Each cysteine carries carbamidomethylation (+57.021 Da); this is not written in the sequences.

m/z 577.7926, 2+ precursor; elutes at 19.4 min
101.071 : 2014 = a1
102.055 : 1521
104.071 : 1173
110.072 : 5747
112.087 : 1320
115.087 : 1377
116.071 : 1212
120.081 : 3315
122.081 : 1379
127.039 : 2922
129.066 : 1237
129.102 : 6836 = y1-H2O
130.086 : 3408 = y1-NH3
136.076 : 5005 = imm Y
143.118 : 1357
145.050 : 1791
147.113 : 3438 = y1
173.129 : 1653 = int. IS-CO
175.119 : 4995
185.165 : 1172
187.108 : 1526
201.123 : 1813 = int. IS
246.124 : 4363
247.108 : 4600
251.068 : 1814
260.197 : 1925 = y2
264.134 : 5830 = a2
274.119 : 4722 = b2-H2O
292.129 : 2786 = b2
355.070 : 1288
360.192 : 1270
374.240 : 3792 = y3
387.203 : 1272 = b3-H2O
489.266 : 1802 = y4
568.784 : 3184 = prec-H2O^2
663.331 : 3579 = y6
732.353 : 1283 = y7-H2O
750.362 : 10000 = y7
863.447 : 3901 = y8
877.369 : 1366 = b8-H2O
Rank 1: QYISSSDNLK
Confidence: secure, 99%
Formula: C49H79N13O19 | Monoisotopic mass: 1153.5615 Da | Precursor error: +7.9 ppm | Backbone bonds with an ion: 7 of 9 | Protein's organism: Hordeum vulgare | Precursor neutral mass: 1153.571 Da | Residues whose order the peaks leave open: Q1-Y2

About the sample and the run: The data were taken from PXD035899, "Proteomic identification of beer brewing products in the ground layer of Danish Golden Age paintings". Sample details: material: painting ground layer (canvas). For digestion, trypsin was used. Fragment spectra were generated by HCD and measured on Q Exactive HF.